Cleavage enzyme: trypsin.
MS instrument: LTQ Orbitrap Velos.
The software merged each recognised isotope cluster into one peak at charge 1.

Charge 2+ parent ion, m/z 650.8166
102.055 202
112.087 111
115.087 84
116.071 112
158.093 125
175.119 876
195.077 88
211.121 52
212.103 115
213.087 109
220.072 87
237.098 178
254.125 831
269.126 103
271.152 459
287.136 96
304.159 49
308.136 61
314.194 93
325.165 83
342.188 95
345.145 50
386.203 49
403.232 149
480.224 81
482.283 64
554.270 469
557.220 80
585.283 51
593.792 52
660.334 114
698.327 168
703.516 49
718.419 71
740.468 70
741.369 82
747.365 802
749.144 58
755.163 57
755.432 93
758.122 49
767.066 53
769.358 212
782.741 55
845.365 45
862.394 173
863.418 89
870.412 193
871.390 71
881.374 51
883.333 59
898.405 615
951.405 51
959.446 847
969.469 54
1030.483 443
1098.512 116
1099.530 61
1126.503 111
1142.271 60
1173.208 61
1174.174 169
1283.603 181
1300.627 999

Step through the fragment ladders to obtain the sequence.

The neutral mass is 1299.619 Da for the 2+ precursor at m/z 650.8166.

The y ions, taken from the C-terminus, build up from water plus a proton (19.018):
y1 175.119: +156.101 = R
y2 304.159: +129.040 = E
y3 403.232: +99.073 = V
y? 660.334: +257.102 = a mass that would fit A + W, or E + Q
y? 747.365: +87.031 = S
y? 862.394: +115.029 = D
y? 959.446: +97.052 = P
y? 1030.483: +71.037 = A
Last y ion to MH+: 270.14 = a mass that would fit N + R

b ladder as read from the N-terminus, with a proton (1.007) as the base:
b2 271.152: +270.145 = a mass that would fit N + R
b3 342.188: +71.036 = A
b5 554.270: +212.082 = a mass that would fit D + P
b7 698.327: +144.057 = a mass that would fit G + S
b8 769.358: +71.031 = A
b9 898.405: +129.047 = E
b11 1126.503: +228.098 = a mass that would fit D + L/I, or E + V, or M + P, or N + N
Last b -> MH+ - H2O (whole peptide): 156.11 = R

Given the precursor mass, the b ion at 698.327 and the y ion at 660.334 break bonds that are 57.03 apart: G

Together the steps give [270.145 Da]APDSGAEVER, with each open stretch written as its mass.

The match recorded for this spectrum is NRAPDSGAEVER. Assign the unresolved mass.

- NR: calculated 270.144, observed 270.145
Its calculated mass is 1299.617 Da, and the precursor gives 1299.619.

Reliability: 0.99
Ions assigned: E immonium = 102.055 | R-NH3 immonium = 112.087 | y1-NH3 = 158.093 | y1 = 175.119 | internal-PD = 213.087 | b2-NH3 = 254.125 | b2 = 271.152 | y2-NH3 = 287.136 | y2 = 304.159 | a3 = 314.194 | b3-NH3 = 325.165 | b3 = 342.188 | y3-NH3 = 386.203 | y3 = 403.232 | y9 2+ = 480.224 | b5 = 554.270 | internal-PDSGAE = 557.220 | y11-NH3 2+ = 585.283 | y11 2+ = 593.792 | y6 = 660.334 | b7 = 698.327 | a8 = 741.369 | y7 = 747.365 | b8 = 769.358 | y8-NH3 = 845.365 | y8 = 862.394 | a9 = 870.412 | b9-NH3 = 881.374 | b9 = 898.405 | y9 = 959.446 | y10 = 1030.483 | b11 = 1126.503 | precursor = 1300.627